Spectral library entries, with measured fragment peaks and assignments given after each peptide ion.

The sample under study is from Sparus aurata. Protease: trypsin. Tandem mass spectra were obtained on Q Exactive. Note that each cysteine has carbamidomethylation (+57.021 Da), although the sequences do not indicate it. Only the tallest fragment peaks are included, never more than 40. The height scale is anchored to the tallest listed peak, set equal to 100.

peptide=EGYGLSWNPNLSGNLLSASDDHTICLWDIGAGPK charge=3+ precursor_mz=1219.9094
258.145	24	internal GLS
301.186	46	y3
332.124	26	b3-H2O
363.201	23	?
372.223	23	y4
388.160	26	internal SWN
389.145	47	b4-H2O
429.244	73	y5
474.234	27	?
475.217	23	?
492.246	30	?
502.229	21	b5-H2O
542.328	79	y6
571.250	32	?
589.259	43	b6-H2O
657.354	28	y7
843.431	30	y8
971.948	25	y18^2+
972.952	33	?
980.627	18	?
1028.495	18	y19^2+
1116.550	60	y10
1171.567	19	?
1214.078	24	y23^2+
1214.584	53	y23^2+ 13C
1229.634	52	y11
1330.679	38	y12
1367.661	31	y26-NH3^2+
1376.169	100	y26^2+
1433.690	44	?
1467.743	31	y13
1518.740	20	?
1526.231	21	y28^2+
1569.741	29	y29^2+
1582.762	25	y14
1666.322	18	?
1784.816	24	y16
1942.873	24	y18
2056.979	22	?
2210.019	24	?
P(correct): 0.99

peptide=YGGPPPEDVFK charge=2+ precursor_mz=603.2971
84.045	22	Imm-E-H2O
84.081	39	Imm-K-NH3
86.097	100	?
101.071	19	?
102.055	16	Imm-E
104.053	9	?
105.066	45	?
110.071	24	?
120.080	25	Imm-F
127.086	27	?
129.102	56	y1-H2O
130.065	7	?
130.086	16	y1-NH3
136.075	81	Imm-Y
147.112	34	y1
155.081	21	?
159.091	26	?
169.097	9	?
173.128	18	?
175.118	18	?
181.060	17	?
199.070	12	?
201.123	13	?
212.102	9	internal GGP
215.138	10	?
216.097	61	?
221.091	14	b2
234.144	9	?
243.133	7	?
278.112	11	b3
416.214	18	y7^2+
434.260	9	?
464.741	24	y8^2+
715.432	24	?
734.370	20	y6
802.462	15	?
831.421	49	y7
928.472	8	y8
988.542	14	?
1042.518	9	y10
P(correct): 0.99